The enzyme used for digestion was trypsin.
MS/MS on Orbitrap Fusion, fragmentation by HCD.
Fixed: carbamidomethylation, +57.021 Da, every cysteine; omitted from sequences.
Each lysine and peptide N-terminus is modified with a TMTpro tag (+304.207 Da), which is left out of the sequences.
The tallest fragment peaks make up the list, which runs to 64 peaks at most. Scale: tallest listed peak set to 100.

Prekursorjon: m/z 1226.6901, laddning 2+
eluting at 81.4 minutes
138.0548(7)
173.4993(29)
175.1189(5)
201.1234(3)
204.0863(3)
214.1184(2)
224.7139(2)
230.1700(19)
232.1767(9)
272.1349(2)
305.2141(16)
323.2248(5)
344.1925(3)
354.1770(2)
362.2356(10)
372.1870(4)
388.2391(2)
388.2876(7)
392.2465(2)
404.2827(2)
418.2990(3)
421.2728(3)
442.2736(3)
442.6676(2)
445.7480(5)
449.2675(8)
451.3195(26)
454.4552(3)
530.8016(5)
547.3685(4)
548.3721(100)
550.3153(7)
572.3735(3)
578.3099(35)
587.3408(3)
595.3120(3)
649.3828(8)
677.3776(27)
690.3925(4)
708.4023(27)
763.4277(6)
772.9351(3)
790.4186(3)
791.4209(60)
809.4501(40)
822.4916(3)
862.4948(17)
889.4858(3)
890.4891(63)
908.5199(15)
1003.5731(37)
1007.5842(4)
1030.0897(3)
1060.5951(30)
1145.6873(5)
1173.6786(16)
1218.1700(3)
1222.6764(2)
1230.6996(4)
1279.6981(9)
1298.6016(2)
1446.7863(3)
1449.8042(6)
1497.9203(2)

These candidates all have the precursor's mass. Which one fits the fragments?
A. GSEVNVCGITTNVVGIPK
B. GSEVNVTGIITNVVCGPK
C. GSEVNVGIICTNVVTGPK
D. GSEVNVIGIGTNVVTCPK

D, which is GSEVNVIGIGTNVVTCPK. In terms of matched b and y ions, the counts are 8 for A, 8 for B, 11 for C and 19 for D.

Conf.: 99%
Peak labels: {"201.12": "int. VT", "214.12": "int. VN", "305.21": "tag ion", "362.24": "b1", "372.19": "int. GTNV", "421.27": "a2", "449.27": "b2", "451.32": "y1", "548.37": "y2", "550.32": "a3", "578.31": "b3", "649.38": "a4", "677.38": "b4", "690.39": "y3-H2O", "708.40": "y3", "763.43": "a5", "772.94": "y12-H2O 2+", "791.42": "b5", "809.45": "y4", "862.49": "a6", "890.49": "b6", "908.52": "y5", "1003.57": "b7", "1007.58": "y6", "1060.60": "b8", "1145.69": "a9", "1173.68": "b9", "1218.17": "precursor-NH3 2+", "1222.68": "y8", "1230.70": "b10", "1279.70": "y9", "1449.80": "y11"}